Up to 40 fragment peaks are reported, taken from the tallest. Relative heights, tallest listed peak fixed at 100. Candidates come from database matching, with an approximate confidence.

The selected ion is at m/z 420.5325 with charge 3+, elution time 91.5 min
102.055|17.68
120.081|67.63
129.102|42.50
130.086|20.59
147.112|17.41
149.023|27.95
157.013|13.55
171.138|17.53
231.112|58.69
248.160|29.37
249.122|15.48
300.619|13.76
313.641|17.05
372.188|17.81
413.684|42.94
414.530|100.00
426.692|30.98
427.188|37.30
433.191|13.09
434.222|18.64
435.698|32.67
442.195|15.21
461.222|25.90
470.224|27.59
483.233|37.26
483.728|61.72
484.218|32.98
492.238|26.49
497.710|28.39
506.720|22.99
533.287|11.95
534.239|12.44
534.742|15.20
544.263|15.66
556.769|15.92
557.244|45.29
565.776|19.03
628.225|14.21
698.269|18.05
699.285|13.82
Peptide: EFLAEVVGETK + a calcium ion in place of two protons (+37.947 Da) (site open)
Chance of being right: 90%
Source protein: Spore coat protein E (BATR1942_06320, A0ABM5LWF3) | Observed mass: 1258.576 Da
Fragment ions:
ion	m/z
precursor-H2O+++	414.530
F immonium	120.081
y9-NH3++	483.728
y1-H2O	129.102
y8-NH3++	427.188
y9-H2O++	483.233
y8++	435.698
y8-H2O++	426.692
y2	248.160
y9++	492.238
y1-NH3	130.086
y10++	565.776
y4	434.222
b3-H2O	372.188
a1	102.055
y1	147.112
y10-H2O++	556.769
a2	249.122
b5	628.225
y5	533.287

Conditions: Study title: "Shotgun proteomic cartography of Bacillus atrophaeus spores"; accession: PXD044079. The sample analysed here came from Bacillus atrophaeus ATCC 9372. Conditions of this sample: strain: ATCC 9372; material: spores; extract: SDS-PAGE single band, trypsin digest. The proteins underwent trypsin digestion. The mass spectrometer was Q Exactive HF.